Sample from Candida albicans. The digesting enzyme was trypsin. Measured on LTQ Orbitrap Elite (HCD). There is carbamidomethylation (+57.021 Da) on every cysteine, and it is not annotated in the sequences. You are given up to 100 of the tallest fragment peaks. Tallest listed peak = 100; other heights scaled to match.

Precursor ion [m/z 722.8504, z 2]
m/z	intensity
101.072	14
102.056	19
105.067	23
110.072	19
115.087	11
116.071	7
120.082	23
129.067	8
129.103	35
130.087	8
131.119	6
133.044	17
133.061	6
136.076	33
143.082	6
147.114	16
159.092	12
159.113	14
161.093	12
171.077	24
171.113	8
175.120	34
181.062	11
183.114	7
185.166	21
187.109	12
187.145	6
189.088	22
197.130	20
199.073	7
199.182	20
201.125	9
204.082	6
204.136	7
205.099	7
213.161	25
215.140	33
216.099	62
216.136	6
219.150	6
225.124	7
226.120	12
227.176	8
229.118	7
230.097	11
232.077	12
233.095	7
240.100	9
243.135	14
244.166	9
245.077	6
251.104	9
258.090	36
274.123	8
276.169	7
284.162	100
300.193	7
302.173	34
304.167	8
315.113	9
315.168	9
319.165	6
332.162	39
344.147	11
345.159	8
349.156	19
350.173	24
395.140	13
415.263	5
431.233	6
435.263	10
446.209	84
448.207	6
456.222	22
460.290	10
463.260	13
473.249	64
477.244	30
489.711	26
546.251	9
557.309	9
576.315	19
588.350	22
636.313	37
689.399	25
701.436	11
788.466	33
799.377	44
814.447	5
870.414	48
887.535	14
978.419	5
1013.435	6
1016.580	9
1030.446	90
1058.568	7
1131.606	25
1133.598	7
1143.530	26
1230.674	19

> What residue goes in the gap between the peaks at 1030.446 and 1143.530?
The step is 113.084; leucine or isoleucine (L/I) has residue mass 113.084 and matches it.

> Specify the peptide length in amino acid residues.
12 amino acid residues.

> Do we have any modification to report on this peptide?
No.

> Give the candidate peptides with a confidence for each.
STLICAYYPSNR (0.99)

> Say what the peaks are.
imm(C(cam))	133.044
imm(Y)	136.076
a2	161.093
b2-H2O	171.077
y1	175.120
b2	189.088
b3-H2O	284.162
b3	302.173
int(ICA)	345.159
int(CAY)	395.140
y4-NH3	456.222
y4	473.249
y5	636.313
y6	799.377
y7	870.414
y8	1030.446
y9	1143.530
Another precursor seems to contribute: SQVDEVVLVGGSTR/2 at m/z 723.38, with b2 216.099, y2 276.169, b3 315.168, y5 477.244, y6 576.315, y7 689.399, y8 788.466, y9 887.535, y10 1016.580, y11 1131.606, y12 1230.674